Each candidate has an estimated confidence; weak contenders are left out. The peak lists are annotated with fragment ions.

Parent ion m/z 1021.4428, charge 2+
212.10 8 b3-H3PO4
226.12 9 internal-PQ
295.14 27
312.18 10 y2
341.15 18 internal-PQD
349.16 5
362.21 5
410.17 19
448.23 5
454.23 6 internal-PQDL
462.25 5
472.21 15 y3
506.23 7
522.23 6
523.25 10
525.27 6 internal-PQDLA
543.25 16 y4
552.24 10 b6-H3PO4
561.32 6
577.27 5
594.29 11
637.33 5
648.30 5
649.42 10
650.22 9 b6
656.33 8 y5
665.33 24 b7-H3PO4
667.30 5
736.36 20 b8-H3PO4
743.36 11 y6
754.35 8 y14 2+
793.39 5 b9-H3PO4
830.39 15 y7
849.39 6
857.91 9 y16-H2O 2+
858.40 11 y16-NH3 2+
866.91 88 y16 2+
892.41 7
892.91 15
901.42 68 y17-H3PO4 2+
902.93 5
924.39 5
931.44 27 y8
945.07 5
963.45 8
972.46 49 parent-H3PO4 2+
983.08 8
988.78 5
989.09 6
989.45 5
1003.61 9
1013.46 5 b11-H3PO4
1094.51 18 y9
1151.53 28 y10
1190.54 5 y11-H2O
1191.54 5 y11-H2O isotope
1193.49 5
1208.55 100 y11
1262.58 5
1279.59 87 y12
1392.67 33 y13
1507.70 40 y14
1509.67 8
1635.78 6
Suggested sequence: AAS[+79.9663]PQDLAGGYTSSLAC[+57.0215]HR (confidence 99%)
PTMs: phosphorylation on S3 and carbamidomethylation on C17
Monoisotopic mass: 2040.8725 Da
Intensity explained: 76%
From protein: CDK-activating kinase assembly factor MAT1 (MNAT1, P51948)
Neutral mass: 2040.871 Da

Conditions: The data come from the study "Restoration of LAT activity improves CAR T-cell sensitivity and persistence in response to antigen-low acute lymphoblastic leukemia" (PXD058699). Species: Homo sapiens. The sample: strain: Jurkat (CD22BBz CAR clone) co-incubated with NALM6; material: cells; time: 15 min co-incubation; extract: phosphopeptides (TiO2 and Fe-NTA enrichment); fraction: high pH fraction 5. Cleavage enzyme: trypsin. The spectra come from Q Exactive HF-X, and fragmentation was by HCD.